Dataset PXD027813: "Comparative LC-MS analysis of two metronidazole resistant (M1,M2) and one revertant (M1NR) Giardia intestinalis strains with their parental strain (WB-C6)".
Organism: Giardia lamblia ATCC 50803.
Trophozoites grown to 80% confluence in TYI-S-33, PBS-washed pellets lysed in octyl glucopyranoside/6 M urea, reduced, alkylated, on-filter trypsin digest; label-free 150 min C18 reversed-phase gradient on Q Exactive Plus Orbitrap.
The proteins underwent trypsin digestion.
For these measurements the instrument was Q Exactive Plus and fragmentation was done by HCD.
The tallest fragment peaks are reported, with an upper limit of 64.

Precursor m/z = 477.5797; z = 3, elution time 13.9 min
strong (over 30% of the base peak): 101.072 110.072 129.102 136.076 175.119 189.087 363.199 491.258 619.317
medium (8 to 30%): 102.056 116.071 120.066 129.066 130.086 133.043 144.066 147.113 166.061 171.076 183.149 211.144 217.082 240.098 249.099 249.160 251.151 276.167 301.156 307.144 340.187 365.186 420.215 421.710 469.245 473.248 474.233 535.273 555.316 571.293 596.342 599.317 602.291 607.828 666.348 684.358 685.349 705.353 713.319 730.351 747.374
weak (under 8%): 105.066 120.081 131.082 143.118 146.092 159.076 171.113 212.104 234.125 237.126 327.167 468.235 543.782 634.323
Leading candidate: DTKPLEQQQSTR [confident, 99%]
Modified residues: none | Theoretical neutral mass: 1429.7161 Da | Precursor mass error: +0.8 ppm | Cleavages seen: 9 of 11 | Species: Giardia intestinalis | Measured neutral mass: 1429.717 Da | Residues the ladder does not order: D1-T2, P4-L5
Peak assignments: y4 = 491.258, y3 = 363.199, imm(Q) = 101.072, y5 = 619.317, y1 = 175.119, a2 = 189.087, imm(E) = 102.056, b2 = 217.082, y5-NH3 = 602.291, y2 = 276.167, int. PLE = 340.187, b6 = 684.358, y4-NH3 = 474.233, y5-H2O 2+ = 301.156, y6-H2O 2+ = 365.186, b5 = 555.316, y10-NH3 2+ = 599.317, y6-NH3 = 730.351, y9-NH3 2+ = 535.273, y6 = 747.374, b6-H2O = 666.348, y10 2+ = 607.828, y4-H2O = 473.248, b3-H2O = 327.167, y9 2+ = 543.782, y4-H2O 2+ = 237.126